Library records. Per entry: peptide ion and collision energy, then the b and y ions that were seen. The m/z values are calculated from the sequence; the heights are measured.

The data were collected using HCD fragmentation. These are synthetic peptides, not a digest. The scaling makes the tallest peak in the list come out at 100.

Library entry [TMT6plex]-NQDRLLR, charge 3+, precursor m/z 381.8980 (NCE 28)
#1 587.299 -- 41 b3
#2 485.288 -- 52 b6++
#3 472.272 -- 14 b2
#4 428.746 -- 30 b5++
#5 401.287 -- 40 y3
#6 400.741 -- 5 y6++
#7 372.204 -- 42 b4++
#8 344.213 -- 18 b1
#9 336.711 -- 2 y5++
#10 288.203 -- 27 y2
#11 279.198 -- 100 y4++
#12 201.147 -- 4 y3++
#13 175.119 -- 56 y1

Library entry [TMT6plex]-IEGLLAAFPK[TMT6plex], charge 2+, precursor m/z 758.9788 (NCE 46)
#1 897.561 -- 18 b7
#2 875.555 -- 2 y6
#3 826.524 -- 50 b6
#4 762.471 -- 7 y5
#5 755.486 -- 62 b5
#6 691.434 -- 6 y4
#7 642.402 -- 89 b4
#8 620.397 -- 13 y3
#9 529.318 -- 80 b3
#10 473.328 -- 100 y2
#11 472.297 -- 46 b2
#12 376.276 -- 39 y1
#13 343.254 -- 45 b1

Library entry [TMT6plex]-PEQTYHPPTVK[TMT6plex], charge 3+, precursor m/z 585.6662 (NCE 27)
#1 985.494 -- 14 b6
#2 848.435 -- 8 b5
#3 770.497 -- 9 y5
#4 685.372 -- 2 b4
#5 673.445 -- 9 y4
#6 586.337 -- 96 y8++
#7 576.392 -- 3 y3
#8 541.777 -- 4 b7++
#9 493.251 -- 19 b6++
#10 475.344 -- 1 y2
#11 454.282 -- 4 y6++
#12 385.752 -- 100 y5++
#13 376.276 -- 3 y1
#14 337.226 -- 7 y4++

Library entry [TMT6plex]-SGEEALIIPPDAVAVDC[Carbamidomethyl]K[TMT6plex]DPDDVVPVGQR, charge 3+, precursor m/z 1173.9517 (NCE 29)
#1 1806.969 -- 4 b16
#2 1482.767 -- 7 b24++
#3 1383.699 -- 6 b22++
#4 1352.713 -- 9 y23++
#5 1351.731 -- 6 b11
#6 1326.186 -- 6 b21++
#7 1296.171 -- 11 y22++
#8 1239.628 -- 52 y21++
#9 1220.146 -- 28 b19++
#10 1196.591 -- 6 y11
#11 1162.632 -- 8 b18++
#12 1085.062 -- 18 y18++
#13 1081.564 -- 66 y10
#14 1042.598 -- 100 b8
#15 1000.009 -- 4 y16++
#16 929.514 -- 63 b7
#17 914.957 -- 3 y14++
#18 869.484 -- 17 y8
#19 857.443 -- 25 y13++
#20 816.430 -- 37 b6
#21 754.457 -- 22 y7
#22 703.346 -- 18 b5
#23 655.389 -- 4 y6
#24 632.309 -- 11 b4
#25 556.320 -- 23 y5
#26 503.266 -- 6 b3
#27 374.224 -- 3 b2
#28 360.199 -- 3 y3
#29 175.119 -- 9 y1

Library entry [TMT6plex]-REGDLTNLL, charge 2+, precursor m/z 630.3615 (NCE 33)
#1 1128.621 -- 2 b8
#2 1015.537 -- 20 b7
#3 901.494 -- 5 b6
#4 800.446 -- 3 b5
#5 687.362 -- 12 b4
#6 573.361 -- 4 y5
#7 564.814 -- 63 b8++
#8 515.314 -- 2 b2
#9 508.272 -- 100 b7++
#10 451.251 -- 8 b6++
#11 400.727 -- 3 b5++
#12 386.271 -- 2 b1
#13 359.229 -- 2 y3
#14 344.185 -- 31 b4++
#15 245.186 -- 10 y2
#16 132.102 -- 3 y1

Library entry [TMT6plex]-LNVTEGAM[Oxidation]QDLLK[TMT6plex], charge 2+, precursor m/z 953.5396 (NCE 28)
#1 1350.714 -- 25 y10
#2 1304.635 -- 50 b10
#3 1120.623 -- 25 y8
#4 914.514 -- 25 b7
#5 786.456 -- 75 b5
#6 657.413 -- 25 b4
#7 602.444 -- 100 y3
#8 556.366 -- 75 b3
#9 489.360 -- 50 y2
#10 457.297 -- 25 b2
#11 376.276 -- 100 y1
#12 343.254 -- 50 b1

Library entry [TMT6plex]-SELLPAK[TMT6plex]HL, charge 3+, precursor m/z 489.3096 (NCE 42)
#1 840.503 -- 2 b6
#2 794.509 -- 11 y5
#3 697.456 -- 5 y4
#4 672.413 -- 27 b4
#5 626.419 -- 8 y3
#6 599.384 -- 14 b7++
#7 559.329 -- 76 b3
#8 446.245 -- 100 b2
#9 397.758 -- 9 y5++
#10 349.232 -- 3 y4++
#11 317.202 -- 9 b1
#12 313.713 -- 3 y3++
#13 269.161 -- 26 y2

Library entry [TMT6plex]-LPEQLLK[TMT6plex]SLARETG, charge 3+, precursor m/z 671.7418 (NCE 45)
#1 1573.911 -- 2 y12
#2 1444.869 -- 3 y11
#3 1316.810 -- 3 y10
#4 1203.726 -- 7 y9
#5 1090.642 -- 7 y8
#6 923.576 -- 5 b6
#7 835.986 -- 26 y13++
#8 810.492 -- 11 b5
#9 787.459 -- 5 y12++
#10 776.497 -- 3 b10++
#11 740.979 -- 2 b9++
#12 733.384 -- 19 y7
#13 722.938 -- 9 y11++
#14 697.408 -- 25 b4
#15 684.437 -- 10 b8++
#16 658.909 -- 3 y10++
#17 646.352 -- 6 y6
#18 640.921 -- 8 b7++
#19 602.367 -- 4 y9++
#20 569.350 -- 27 b3
#21 545.825 -- 3 y8++
#22 533.268 -- 10 y5
#23 462.231 -- 6 y4
#24 440.307 -- 2 b2
#25 343.254 -- 100 b1
#26 177.087 -- 7 y2

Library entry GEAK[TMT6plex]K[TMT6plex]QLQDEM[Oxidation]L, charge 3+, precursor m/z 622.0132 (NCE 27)
#1 866.969 -- 26 b11++
#2 839.484 -- 3 y10++
#3 793.451 -- 100 b10++
#4 764.349 -- 5 y6
#5 728.930 -- 48 b9++
#6 671.416 -- 73 b8++
#7 651.265 -- 10 y5
#8 615.366 -- 7 b4
#9 607.387 -- 61 b7++
#10 550.845 -- 34 b6++
#11 523.207 -- 8 y4
#12 486.816 -- 19 b5++
#13 408.180 -- 3 y3
#14 279.137 -- 40 y2
#15 187.071 -- 2 b2
#16 132.102 -- 8 y1

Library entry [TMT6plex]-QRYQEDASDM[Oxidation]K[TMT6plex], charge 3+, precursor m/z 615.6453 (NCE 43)
#1 1469.653 -- 1 b10
#2 1322.617 -- 5 b9
#3 1168.535 -- 2 y8
#4 1120.558 -- 1 b7
#5 1049.521 -- 9 b6
#6 934.494 -- 3 b5
#7 796.407 -- 2 y5
#8 725.370 -- 2 y4
#9 677.393 -- 4 b3
#10 661.812 -- 51 b9++
#11 638.338 -- 2 y3
#12 604.299 -- 9 b8++
#13 560.783 -- 11 b7++
#14 525.264 -- 100 b6++
#15 523.311 -- 5 y2
#16 514.330 -- 5 b2
#17 467.751 -- 12 b5++
#18 403.230 -- 6 b4++
#19 376.276 -- 23 y1
#20 358.229 -- 8 b1
#21 339.200 -- 4 b3++
#22 257.669 -- 13 b2++

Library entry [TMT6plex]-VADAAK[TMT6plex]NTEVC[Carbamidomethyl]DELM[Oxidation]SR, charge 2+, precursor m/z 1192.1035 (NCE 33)
#1 1861.937 -- 7 b13
#2 1732.894 -- 30 b12
#3 1457.836 -- 9 b10
#4 1369.572 -- 4 y11
#5 1358.768 -- 23 b9
#6 1255.529 -- 5 y10
#7 1229.725 -- 6 b8
#8 1128.678 -- 18 b7
#9 1025.439 -- 5 y8
#10 1014.635 -- 23 b6
#11 988.014 -- 16 b14++
#12 934.956 -- 21 y14++
#13 931.472 -- 26 b13++
#14 866.951 -- 30 b12++
#15 863.919 -- 3 y12++
#16 809.437 -- 6 b11++
#17 729.422 -- 9 b10++
#18 679.888 -- 10 b9++
#19 657.377 -- 19 b5
#20 651.313 -- 26 y5
#21 586.340 -- 21 b4
#22 522.270 -- 7 y4
#23 515.303 -- 100 b3
#24 409.186 -- 3 y3
#25 400.276 -- 19 b2
#26 329.239 -- 36 b1
#27 262.151 -- 17 y2
#28 175.119 -- 27 y1